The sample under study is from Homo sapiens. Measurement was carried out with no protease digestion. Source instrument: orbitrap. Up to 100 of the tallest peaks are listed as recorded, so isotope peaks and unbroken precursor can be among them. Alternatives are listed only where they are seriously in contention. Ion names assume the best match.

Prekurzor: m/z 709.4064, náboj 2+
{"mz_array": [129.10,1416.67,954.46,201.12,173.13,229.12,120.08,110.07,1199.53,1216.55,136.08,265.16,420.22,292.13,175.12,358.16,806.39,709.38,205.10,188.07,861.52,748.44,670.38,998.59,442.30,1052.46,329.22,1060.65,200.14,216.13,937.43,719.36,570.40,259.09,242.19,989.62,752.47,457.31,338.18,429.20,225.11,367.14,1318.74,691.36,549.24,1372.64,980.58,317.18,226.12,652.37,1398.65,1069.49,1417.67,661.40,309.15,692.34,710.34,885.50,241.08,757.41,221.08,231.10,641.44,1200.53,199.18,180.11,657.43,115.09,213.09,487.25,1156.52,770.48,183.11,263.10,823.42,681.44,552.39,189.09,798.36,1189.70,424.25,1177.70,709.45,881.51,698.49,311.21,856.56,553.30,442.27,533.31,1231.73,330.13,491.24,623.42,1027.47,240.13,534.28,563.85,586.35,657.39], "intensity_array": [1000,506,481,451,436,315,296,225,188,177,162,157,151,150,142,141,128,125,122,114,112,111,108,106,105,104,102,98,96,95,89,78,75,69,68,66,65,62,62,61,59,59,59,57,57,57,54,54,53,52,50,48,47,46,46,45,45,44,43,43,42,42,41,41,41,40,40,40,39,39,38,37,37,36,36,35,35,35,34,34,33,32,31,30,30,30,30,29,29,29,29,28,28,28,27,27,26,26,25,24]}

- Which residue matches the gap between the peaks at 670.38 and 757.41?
  Observed 87.03, residue mass 87.03, matched to serine (S).

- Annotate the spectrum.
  [(205.10, "y1"), (292.13, "y2"), (420.22, "y3"), (533.31, "y4"), (661.40, "y5"), (748.44, "y6"), (861.52, "y7"), (989.62, "y8"), (1060.65, "y9"), (1189.70, "y10"), (1318.74, "y11"), (229.12, "b2"), (358.16, "b3"), (429.20, "b4"), (670.38, "b6"), (757.41, "b7"), (885.50, "b8"), (998.59, "b9"), (563.85, "b10²⁺"), (586.35, "y10-H2O²⁺"), (652.37, "b6-H2O"), (980.58, "b9-H2O"), (201.12, "a2"), (311.21, "int KLS-H2O"), (329.22, "int KLS"), (330.13, "int EEA"), (442.27, "int EAKL"), (442.30, "int LSKI"), (457.31, "int KLSK")]

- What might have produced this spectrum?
    VEEAKLSKIKSW | 99%